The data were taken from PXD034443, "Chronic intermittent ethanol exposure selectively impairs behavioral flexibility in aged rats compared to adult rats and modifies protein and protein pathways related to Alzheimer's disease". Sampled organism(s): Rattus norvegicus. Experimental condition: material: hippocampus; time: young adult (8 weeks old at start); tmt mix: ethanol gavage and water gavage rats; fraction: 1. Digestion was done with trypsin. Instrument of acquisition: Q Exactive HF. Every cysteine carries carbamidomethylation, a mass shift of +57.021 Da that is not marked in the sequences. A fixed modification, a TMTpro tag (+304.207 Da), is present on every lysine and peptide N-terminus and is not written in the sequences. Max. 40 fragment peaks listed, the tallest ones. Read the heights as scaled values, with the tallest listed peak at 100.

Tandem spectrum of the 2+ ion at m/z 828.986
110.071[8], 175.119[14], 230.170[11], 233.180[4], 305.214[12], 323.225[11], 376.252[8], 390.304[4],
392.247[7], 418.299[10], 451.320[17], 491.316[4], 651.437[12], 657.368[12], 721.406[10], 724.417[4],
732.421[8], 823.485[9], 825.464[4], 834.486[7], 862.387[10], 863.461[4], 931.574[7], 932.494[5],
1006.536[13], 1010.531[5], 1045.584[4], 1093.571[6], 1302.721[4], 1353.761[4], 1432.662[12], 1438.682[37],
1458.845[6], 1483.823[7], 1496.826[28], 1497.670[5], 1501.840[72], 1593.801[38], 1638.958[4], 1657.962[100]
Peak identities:
m/z 451.320: y1+
m/z 651.437: y3+
m/z 823.485: y5+
m/z 392.247: b1+
m/z 491.316: b2+
m/z 721.406: b4+
m/z 834.486: b5+
m/z 1006.536: b7+
m/z 1093.571: b8+
m/z 305.214: cleaved tag
Top candidate: SVTELGDSLK (99%)
Chemical formula: C60[13C]14H127N13[15N]4O24; Calculated mass: 1655.9591 Da; Matched intensity: 17%; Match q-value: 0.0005; Protein match: Dystrophin (Dmd, P11530); Species: Rattus norvegicus; Observed mass: 1655.957 Da; Order not shown by the fragments: T3-E4, G6-D7